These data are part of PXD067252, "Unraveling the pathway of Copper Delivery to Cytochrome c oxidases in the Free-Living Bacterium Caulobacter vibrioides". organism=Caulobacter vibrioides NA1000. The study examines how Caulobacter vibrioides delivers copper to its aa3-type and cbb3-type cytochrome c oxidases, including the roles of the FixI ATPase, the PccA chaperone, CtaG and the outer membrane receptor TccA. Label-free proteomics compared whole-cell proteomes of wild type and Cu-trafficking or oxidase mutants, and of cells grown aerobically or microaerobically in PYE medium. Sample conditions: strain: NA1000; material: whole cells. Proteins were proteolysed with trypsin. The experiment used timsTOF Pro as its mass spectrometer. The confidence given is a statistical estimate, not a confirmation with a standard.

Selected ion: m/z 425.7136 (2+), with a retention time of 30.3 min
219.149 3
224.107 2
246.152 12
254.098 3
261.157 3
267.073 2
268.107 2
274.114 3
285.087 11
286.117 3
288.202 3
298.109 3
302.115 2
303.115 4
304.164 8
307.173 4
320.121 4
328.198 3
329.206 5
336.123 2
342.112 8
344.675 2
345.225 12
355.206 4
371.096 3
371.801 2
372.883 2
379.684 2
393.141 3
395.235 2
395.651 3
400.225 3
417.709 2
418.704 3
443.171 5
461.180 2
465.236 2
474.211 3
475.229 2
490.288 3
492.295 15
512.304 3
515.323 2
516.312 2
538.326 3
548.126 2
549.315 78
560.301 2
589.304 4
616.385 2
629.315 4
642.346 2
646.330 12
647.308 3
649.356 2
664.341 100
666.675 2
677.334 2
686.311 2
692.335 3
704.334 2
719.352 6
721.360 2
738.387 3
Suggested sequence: WDGFVAR, probability 99%
Error: -0.8 ppm | Intensity explained: 58% | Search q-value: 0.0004 | From protein: Chromosome partition protein Smc (smc, B8GZ28) | Organism: Caulobacter vibrioides
Matched peaks: [(664.341, "y6"), (549.315, "y5"), (492.295, "y4"), (646.330, "y6-H2O"), (345.225, "y3"), (304.164, "int(GFV)"), (647.308, "y6-NH3"), (328.198, "y3-NH3"), (302.115, "b2")]